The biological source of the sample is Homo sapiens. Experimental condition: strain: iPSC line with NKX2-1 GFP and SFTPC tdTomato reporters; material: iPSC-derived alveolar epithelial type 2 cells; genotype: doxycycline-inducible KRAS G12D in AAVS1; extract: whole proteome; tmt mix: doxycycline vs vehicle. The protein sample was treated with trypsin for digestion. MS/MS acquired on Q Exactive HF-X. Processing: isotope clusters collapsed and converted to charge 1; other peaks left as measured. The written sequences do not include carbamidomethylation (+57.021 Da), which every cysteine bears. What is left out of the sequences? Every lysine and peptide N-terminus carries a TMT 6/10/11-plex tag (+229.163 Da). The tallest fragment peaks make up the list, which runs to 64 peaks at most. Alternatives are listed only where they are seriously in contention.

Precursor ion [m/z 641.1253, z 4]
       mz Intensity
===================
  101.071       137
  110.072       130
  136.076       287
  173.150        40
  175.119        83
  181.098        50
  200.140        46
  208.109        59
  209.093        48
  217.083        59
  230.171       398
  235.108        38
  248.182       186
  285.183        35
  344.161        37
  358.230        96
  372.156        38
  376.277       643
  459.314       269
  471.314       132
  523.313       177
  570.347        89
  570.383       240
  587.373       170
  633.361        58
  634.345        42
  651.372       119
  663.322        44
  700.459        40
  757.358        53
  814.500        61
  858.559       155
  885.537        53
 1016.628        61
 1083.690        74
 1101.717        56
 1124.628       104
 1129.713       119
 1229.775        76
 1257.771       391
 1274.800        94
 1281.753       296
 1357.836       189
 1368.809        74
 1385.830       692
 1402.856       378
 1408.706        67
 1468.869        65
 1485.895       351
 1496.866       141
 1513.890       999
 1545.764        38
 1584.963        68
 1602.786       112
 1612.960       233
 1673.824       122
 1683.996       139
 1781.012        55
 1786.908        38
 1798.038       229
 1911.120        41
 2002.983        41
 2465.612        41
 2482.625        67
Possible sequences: {"RKDSAIQQQVANLQM[Oxidation]K": "99%"}
Molecular formula: C101[13C]12H196N29[15N]3O32S | Theoretical neutral mass: 2560.4728 Da | Error: -0.3 ppm | Explained intensity: 65% | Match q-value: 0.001 | Organism: Homo sapiens | Order not fixed by the main ion series: R1-D3, S4-A5
Peak assignments: 101.071 (imm Q); 230.171 (cleaved tag); 376.277 (y1+); 459.314 (y2-CH4SO+); 523.313 (y2+); 587.373 (y3-CH4SO+); 633.361 (y3-H2O+); 634.345 (y3-NH3+); 651.372 (y3+); 700.459 (y4-CH4SO+); 814.500 (y5-CH4SO+); 858.559 (b3+); 885.537 (y6-CH4SO+); 1016.628 (b5+); 1101.717 (a6+); 1129.713 (b6+); 1229.775 (a7+); 1257.771 (b7+); 1357.836 (a8+); 1368.809 (b8-NH3+); 1385.830 (b8+); 1485.895 (a9+); 1496.866 (b9-NH3+); 1513.890 (b9+); 1584.963 (a10+); 1612.960 (b10+); 1683.996 (b11+); 1781.012 (b12-NH3+); 1798.038 (b12+); 1911.120 (b13+)